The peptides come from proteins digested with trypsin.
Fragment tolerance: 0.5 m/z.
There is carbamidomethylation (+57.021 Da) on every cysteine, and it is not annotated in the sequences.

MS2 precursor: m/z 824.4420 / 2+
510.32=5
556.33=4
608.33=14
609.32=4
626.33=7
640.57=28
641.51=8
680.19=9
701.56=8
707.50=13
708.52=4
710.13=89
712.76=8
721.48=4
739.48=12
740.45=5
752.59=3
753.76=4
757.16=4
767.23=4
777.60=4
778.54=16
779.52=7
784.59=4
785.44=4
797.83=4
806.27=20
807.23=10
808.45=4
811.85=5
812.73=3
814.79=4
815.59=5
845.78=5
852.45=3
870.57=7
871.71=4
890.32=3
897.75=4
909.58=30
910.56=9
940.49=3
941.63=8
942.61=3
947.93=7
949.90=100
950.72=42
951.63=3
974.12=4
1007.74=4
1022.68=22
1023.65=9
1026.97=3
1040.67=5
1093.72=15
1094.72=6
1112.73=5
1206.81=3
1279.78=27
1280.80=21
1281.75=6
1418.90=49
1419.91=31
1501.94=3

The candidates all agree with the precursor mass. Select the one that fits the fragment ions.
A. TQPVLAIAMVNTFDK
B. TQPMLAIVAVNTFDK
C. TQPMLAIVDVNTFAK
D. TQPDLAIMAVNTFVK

Best fit: D

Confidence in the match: very strong, 99%
What each peak is:
608.33  y5 or b6-H2O
626.33  b6
707.50  y6
708.52  y6 13C
710.13  y13++
721.48  b7-H2O
739.48  b7
740.45  b7 13C
778.54  y7
779.52  y7 13C
815.59  p-H2O++
852.45  b8-H2O
870.57  b8
871.71  b8 13C
909.58  y8
910.56  y8 13C
941.63  b9
942.61  b9 13C
1022.68  y9
1040.67  b10
1093.72  y10
1094.72  y10 13C
1206.81  y11
1418.90  y13
1419.91  y13 13C
1501.94  b14